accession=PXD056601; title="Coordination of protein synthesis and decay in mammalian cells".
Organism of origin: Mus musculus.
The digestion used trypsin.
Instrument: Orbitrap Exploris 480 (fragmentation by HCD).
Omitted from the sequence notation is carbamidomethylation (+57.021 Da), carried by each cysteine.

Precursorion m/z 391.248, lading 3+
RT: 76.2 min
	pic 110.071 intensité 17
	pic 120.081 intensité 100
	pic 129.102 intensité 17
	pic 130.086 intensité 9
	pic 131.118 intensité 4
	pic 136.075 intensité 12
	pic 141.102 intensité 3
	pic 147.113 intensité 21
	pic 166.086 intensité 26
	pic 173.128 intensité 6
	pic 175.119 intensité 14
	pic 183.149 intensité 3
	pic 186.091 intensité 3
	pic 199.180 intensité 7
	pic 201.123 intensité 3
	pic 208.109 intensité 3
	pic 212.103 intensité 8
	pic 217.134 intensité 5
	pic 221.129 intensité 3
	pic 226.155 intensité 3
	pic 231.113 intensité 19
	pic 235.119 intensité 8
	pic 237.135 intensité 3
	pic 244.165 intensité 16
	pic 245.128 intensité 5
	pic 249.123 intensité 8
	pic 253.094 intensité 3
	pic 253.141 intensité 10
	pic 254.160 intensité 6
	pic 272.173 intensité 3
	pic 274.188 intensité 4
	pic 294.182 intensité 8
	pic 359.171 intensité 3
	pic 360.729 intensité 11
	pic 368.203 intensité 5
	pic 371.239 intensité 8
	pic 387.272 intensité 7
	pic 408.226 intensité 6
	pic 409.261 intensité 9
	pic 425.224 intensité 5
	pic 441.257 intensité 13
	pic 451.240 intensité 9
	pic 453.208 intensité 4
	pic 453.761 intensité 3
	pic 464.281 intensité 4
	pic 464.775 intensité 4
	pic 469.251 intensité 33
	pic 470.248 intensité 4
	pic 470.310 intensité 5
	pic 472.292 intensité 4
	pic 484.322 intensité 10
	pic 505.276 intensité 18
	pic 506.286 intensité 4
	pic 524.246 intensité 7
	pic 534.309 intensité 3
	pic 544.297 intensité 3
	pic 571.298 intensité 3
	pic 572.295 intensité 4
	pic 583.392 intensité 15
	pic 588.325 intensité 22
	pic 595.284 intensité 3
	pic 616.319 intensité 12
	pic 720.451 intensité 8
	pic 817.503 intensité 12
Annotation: 175.119 y1; 274.188 y2; 371.239 y3; 484.322 y4; 583.392 y5; 720.451 y6; 360.729 y6(2+); 817.503 y7; 464.775 y8-NH3(2+); 199.180 a2; 110.071 imm(H)
Peptide matches:
* ILQPHVIPVR, high
Mods: none
Formula: C55H94N16O12
Monoisotopic mass: 1170.7237 Da
Share of listed intensity explained: 18%
Cleavages seen: 7 of 9
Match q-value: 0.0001
Neutral mass: 1170.722 Da
Order not shown by the fragments: I1-Q3